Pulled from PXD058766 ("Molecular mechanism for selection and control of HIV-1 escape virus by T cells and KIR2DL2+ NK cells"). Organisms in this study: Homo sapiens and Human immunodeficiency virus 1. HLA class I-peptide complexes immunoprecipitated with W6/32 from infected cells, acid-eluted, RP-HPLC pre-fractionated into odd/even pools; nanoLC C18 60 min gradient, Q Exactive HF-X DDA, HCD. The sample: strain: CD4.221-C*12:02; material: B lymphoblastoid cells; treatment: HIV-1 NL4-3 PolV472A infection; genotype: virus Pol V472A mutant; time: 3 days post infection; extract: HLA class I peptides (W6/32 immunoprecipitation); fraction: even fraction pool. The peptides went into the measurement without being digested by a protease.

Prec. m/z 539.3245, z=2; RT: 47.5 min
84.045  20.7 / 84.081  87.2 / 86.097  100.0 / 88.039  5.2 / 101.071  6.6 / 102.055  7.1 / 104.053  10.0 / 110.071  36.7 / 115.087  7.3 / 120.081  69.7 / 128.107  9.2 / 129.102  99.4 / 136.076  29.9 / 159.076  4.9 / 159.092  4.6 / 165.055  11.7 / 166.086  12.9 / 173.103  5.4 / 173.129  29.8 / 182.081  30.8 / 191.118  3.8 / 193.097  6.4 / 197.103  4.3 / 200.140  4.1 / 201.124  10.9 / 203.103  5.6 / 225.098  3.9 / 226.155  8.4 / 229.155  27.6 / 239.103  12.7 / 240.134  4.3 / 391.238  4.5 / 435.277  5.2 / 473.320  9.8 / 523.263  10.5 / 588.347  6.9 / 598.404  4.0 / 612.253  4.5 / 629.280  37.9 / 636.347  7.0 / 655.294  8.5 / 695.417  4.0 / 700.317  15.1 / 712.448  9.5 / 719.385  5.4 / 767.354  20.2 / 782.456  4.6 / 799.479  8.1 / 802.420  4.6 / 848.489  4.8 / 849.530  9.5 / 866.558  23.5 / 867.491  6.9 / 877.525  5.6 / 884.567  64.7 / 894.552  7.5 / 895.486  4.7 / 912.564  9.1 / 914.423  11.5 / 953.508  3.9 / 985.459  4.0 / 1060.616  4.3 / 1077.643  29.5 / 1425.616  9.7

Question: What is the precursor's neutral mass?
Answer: 1076.634 Da, from (m/z − 1.00728) × 2.

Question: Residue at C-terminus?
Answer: Phenylalanine (F)

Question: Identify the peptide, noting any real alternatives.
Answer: {"TVRKINSLF": "99%"}

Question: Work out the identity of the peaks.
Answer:
ion	m/z
imm. K-NH3	84.081
imm. L/I	86.097
imm. F	120.081
y1	166.086
a2	173.129
b2	201.124
b7-H2O 2+	391.238
b5	598.404
b6-NH3	695.417
b6	712.448
b7-NH3	782.456
b7	799.479
y7	877.525
a8	884.567
b8-H2O	894.552
b8	912.564
p	1077.643

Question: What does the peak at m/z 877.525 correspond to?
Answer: m/z 877.525 corresponds to y7, i.e. the last 7 residues (RKINSLF), charge 1+.

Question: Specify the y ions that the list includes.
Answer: y1 and y7.

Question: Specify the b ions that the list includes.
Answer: b2, b5, b6, b7 and b8.

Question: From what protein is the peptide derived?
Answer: Meckelin (TMEM67, Q5HYA8, Homo sapiens), residues 682 to 690.